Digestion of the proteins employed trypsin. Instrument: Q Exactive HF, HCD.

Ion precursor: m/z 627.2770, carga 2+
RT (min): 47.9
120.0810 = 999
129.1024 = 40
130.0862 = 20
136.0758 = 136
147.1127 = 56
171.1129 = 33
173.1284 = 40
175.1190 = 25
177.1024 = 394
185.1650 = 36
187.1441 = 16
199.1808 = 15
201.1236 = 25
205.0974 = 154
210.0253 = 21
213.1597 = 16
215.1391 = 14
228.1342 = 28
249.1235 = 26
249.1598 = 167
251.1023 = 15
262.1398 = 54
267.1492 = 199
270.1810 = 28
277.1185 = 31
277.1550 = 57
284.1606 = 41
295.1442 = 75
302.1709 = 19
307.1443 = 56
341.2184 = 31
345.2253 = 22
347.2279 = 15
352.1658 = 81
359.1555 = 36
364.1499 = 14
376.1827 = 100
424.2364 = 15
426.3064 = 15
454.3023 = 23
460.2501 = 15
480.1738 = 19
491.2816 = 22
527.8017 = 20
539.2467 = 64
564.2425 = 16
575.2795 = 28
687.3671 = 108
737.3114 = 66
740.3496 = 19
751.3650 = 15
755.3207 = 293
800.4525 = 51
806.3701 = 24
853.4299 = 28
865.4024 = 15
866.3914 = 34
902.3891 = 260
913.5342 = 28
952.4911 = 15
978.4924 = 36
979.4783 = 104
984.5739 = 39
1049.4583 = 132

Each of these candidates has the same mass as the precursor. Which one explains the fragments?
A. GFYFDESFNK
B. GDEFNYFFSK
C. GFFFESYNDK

C, that is, GFFFESYNDK.

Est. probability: 99%
Peak identities:
- 147.11: y1 +K
- 262.14: y2 +D
- 376.18: y3 +N
- 539.25: y4 +Y
- 755.32: y6 +ES
- 902.39: y7 +F
- 1049.46: y8 +F
- 205.10: b2 +GF
- 352.17: b3 +F
- 129.10: y1-18
- 130.09: y1-17
- 359.16: y3-17
- 737.31: y6-18
- 177.10: a2
- 249.12: internal-FE-28
- 251.10: internal-SY
- 267.15: internal-FF-28
- 277.12: internal-FE
- 295.14: internal-FF
- 364.15: internal-FES
- 480.17: internal-SYND
- 120.08: imm. F
- 136.08: imm. Y
Probable co-eluting peptide: IGVALLPNVETK (2+), giving b2 171.11, b3 270.18, b4 341.22, b5 454.30, y6 687.37, y7 800.45, y8 913.53, y9 984.57